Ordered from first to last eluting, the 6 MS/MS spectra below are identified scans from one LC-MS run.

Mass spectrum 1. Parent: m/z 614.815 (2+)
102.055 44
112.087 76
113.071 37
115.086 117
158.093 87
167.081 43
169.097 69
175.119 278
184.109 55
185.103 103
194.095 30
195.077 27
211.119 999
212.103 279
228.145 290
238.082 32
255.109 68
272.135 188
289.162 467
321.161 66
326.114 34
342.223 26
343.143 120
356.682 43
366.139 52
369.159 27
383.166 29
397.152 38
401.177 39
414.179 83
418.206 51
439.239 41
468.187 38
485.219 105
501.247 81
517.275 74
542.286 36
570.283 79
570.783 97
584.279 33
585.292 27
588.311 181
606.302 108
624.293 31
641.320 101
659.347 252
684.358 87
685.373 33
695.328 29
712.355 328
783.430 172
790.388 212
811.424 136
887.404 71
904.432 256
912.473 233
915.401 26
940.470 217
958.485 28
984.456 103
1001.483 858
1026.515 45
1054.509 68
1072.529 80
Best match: ARPNMAAVENR
Confidence: 99%
Formula: C49H85N19O16S
Theoretical neutral mass: 1227.6142 Da
Bonds covered: 9 of 10
Protein's organism: Haloferax volcanii
Peptide ends: one end was not made by the enzyme
Assigned peaks: {"imm. E": 102.055, "imm. R-NH3": 112.087, "y1-NH3": 158.093, "y1": 175.119, "int(PN-CO)": 184.109, "b2-NH3": 211.119, "int(PN)": 212.103, "b2": 228.145, "y2-NH3": 272.135, "y2": 289.162, "b6++": 321.161, "int(PNM)": 343.143, "b7++": 356.682, "y3-NH3": 401.177, "int(PNMA)": 414.179, "y3": 418.206, "b4": 439.239, "int(PNMAA)": 485.219, "y9++": 501.247, "y4": 517.275, "a5": 542.286, "b5": 570.283, "y10-NH3++": 570.783, "y5": 588.311, "parent-NH3++": 606.302, "b6-NH3": 624.293, "b6": 641.320, "y6": 659.347, "a7": 684.358, "b7-NH3": 695.328, "b7": 712.355, "a8": 783.430, "y7": 790.388, "b8": 811.424, "y8-NH3": 887.404, "y8": 904.432, "a9": 912.473, "b9": 940.470, "y9-NH3": 984.456, "y9": 1001.483, "a10": 1026.515, "b10": 1054.509}

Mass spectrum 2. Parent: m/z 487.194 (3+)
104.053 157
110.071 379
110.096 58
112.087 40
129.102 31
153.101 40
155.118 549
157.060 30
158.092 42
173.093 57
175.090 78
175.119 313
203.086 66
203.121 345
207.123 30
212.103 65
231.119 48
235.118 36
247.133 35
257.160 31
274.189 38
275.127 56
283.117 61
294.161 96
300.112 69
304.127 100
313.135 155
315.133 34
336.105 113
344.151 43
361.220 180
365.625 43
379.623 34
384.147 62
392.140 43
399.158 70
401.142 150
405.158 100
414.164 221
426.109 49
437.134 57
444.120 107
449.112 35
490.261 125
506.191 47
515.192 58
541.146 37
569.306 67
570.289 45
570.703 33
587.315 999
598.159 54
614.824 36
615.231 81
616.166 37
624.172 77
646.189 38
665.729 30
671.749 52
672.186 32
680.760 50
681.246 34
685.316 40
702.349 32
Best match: VMAESDSDPESVR, carrying a calcium ion in place of two protons (+37.947 Da) at an undetermined site
Confidence: 90%
Assigned peaks: {"imm. M": 104.053, "imm. R-NH3": 112.087, "y1-NH3": 158.092, "int(MA-CO)": 175.090, "y1": 175.119, "int(MA)": 203.086, "a2": 203.121, "b2": 231.119, "y2-NH3": 257.160, "y2": 274.189, "y5++": 294.161, "y3": 361.220, "y4": 490.261, "y9-H2O++": 506.191, "y9++": 515.192, "y5-H2O": 569.306, "y5-NH3": 570.289, "y10-H2O++": 570.703, "y5": 587.315, "y11++": 615.231, "y12-H2O++": 671.749, "y12++": 680.760, "y6-NH3": 685.316, "y6": 702.349}

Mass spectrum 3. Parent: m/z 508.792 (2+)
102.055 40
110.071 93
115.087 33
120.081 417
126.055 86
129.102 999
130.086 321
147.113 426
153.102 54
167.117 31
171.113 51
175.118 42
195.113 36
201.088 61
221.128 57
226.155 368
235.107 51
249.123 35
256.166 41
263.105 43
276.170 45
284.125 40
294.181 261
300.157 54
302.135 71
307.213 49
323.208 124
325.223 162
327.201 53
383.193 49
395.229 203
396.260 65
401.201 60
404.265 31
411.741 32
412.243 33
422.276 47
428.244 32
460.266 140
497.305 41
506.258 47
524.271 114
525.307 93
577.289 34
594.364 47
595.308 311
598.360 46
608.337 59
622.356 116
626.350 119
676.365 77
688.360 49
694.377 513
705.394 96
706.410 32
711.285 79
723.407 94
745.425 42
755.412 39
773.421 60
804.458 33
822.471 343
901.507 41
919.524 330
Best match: PPKVAETFK
Confidence: 99%
Formula: C48H77N11O13
Theoretical neutral mass: 1015.5702 Da
Bonds covered: 8 of 8
Peptide ends: one end was not made by the enzyme
Assigned peaks: {"imm. E": 102.055, "imm. F": 120.081, "y1-H2O": 129.102, "y1-NH3": 130.086, "y1": 147.113, "a2": 167.117, "int(VA)": 171.113, "b2": 195.113, "int(AE)": 201.088, "int(TF-CO)": 221.128, "int(PK)": 226.155, "int(TF)": 249.123, "y2-H2O": 276.170, "int(AET-H2O)": 284.125, "y2": 294.181, "int(VAE)": 300.157, "int(AET)": 302.135, "b3": 323.208, "int(PKV)": 325.223, "y3": 395.229, "int(PKVA)": 396.260, "int(VAET)": 401.201, "b4-H2O": 404.265, "y7++": 411.741, "y7++ M+1": 412.243, "b4": 422.276, "y8++": 460.266, "y4-H2O": 506.258, "y4": 524.271, "int(PKVAE)": 525.307, "a6": 594.364, "y5": 595.308, "b6": 622.356, "int(PKVAET)": 626.350, "y6-H2O": 676.365, "y6": 694.377, "b7-H2O": 705.394, "b7": 723.407, "y7-H2O": 804.458, "y7": 822.471, "y8-H2O": 901.507, "y8": 919.524}

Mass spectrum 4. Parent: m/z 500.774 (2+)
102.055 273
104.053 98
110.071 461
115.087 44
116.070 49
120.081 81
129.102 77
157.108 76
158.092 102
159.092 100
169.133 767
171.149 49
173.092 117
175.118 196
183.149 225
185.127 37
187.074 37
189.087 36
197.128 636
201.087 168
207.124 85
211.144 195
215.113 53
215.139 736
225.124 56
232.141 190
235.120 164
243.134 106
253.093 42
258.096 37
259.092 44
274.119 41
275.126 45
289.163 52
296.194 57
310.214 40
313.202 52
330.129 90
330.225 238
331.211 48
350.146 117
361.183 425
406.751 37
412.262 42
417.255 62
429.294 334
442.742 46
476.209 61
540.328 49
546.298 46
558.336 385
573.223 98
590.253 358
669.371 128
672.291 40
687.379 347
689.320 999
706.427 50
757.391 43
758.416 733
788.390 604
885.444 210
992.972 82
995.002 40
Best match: LPVVNDEGR picked at isotope +2
Confidence: 90%
Formula: C42H71N13O15
Theoretical neutral mass: 997.5193 Da
Bonds covered: 8 of 8
Assigned peaks: {"imm. E": 102.055, "y1-H2O": 157.108, "y1-NH3": 158.092, "y1": 175.118, "a2": 183.149, "b2": 211.144, "y2-NH3": 215.113, "y2": 232.141, "b3": 310.214, "y3": 361.183, "y4": 476.209, "y5-NH3": 573.223, "y5": 590.253, "y6-NH3": 672.291, "y6": 689.320, "y7": 788.390, "y8": 885.444}

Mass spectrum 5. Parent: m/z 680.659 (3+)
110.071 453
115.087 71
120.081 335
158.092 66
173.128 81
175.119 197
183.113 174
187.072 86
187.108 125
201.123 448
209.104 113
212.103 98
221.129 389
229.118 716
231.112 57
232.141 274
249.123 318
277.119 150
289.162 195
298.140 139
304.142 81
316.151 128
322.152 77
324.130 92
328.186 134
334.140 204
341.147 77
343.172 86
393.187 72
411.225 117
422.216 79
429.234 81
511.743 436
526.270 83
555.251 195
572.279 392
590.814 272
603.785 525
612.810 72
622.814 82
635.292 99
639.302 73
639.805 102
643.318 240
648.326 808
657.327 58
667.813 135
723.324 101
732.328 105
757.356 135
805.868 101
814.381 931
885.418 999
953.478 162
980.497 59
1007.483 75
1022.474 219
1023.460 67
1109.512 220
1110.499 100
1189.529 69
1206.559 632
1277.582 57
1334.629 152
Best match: LDVTFEGAPSHAGNAPNEGR picked at isotope +1
Confidence: 99%
Formula: C86H131N27O31
Theoretical neutral mass: 2037.9504 Da
Bonds covered: 16 of 19
Assigned peaks: {"imm. H": 110.071, "imm. F": 120.081, "y1-NH3": 158.092, "y1": 175.119, "int(EG)": 187.072, "a2": 201.123, "int(HA)": 209.104, "int(PN)": 212.103, "int(TF-CO)": 221.129, "b2": 229.118, "int(TF-H2O)": 231.112, "y2": 232.141, "int(TF)": 249.123, "int(FE)": 277.119, "int(DVT-H2O)": 298.140, "int(PSH-H2O)": 304.142, "int(DVT)": 316.151, "int(PSH)": 322.152, "b3": 328.186, "int(FEG)": 334.140, "int(PNE)": 341.147, "y3-H2O": 343.172, "int(APSH)": 393.187, "b4-H2O": 411.225, "b4": 429.234, "y10++": 511.743, "y11++": 555.251, "y5": 572.279, "y12++": 603.785, "y13++": 639.302, "y13++ M+1": 639.805, "y6": 643.318, "y14++": 667.813, "y15-H2O++": 723.324, "y15++": 732.328, "y7": 757.356, "y16++": 805.868, "y8": 814.381, "y9": 885.418, "y10": 1022.474, "y11": 1109.512, "y12-NH3": 1189.529, "y12": 1206.559, "y14": 1334.629}

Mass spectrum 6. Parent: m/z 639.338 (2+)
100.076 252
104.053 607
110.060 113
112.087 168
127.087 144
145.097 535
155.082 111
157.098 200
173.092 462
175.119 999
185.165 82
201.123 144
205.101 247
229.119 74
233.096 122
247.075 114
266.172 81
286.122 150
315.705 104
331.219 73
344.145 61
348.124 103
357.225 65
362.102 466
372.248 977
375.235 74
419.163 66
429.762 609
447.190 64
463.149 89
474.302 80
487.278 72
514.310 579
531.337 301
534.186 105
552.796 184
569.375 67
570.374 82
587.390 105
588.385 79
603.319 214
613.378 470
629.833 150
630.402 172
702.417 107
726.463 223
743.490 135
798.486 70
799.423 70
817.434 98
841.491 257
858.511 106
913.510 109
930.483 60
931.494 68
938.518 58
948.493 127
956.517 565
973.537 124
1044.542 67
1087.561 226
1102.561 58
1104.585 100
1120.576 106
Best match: ATMDDLVSLRR picked at isotope +1
Confidence: 99%
Formula: C52H93N17O18S
Theoretical neutral mass: 1275.6605 Da
Bonds covered: 9 of 10
Assigned peaks: {"imm. M": 104.053, "imm. R-NH3": 112.087, "a2": 145.097, "b2-H2O": 155.082, "b2": 173.092, "y1": 175.119, "int(SL)": 201.123, "int(TM-CO)": 205.101, "int(DL)": 229.119, "int(TM)": 233.096, "int(MD)": 247.075, "b3-H2O": 286.122, "y5++": 315.705, "y2": 331.219, "int(DDL)": 344.145, "int(TMD)": 348.124, "int(SLR)": 357.225, "int(MDD)": 362.102, "y6++": 372.248, "b4": 419.163, "y7++": 429.762, "int(TMDD)": 463.149, "y8++": 487.278, "y4-NH3": 514.310, "y4": 531.337, "b5": 534.186, "y9++": 552.796, "y10++": 603.319, "y5-NH3": 613.378, "parent-H2O++": 629.833, "y5": 630.402, "y6-NH3": 726.463, "y6": 743.490, "y7-NH3": 841.491, "y7": 858.511, "y8-NH3": 956.517, "y8": 973.537, "y9-NH3": 1087.561, "b10": 1102.561, "y9": 1104.585}

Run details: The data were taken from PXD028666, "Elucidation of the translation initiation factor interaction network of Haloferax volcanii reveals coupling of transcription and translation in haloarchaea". The biological material was derived from Haloferax volcanii. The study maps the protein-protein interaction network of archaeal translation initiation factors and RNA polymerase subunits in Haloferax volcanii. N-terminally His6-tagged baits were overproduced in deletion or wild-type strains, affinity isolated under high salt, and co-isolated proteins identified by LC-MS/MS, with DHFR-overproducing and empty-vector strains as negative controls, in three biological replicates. The sample: material: cytoplasmic extract, nickel affinity eluate; extract: His6-tag co-affinity isolation, tryptic digest. For digestion, trypsin was used. How were the spectra acquired? On LTQ Orbitrap Velos, using HCD.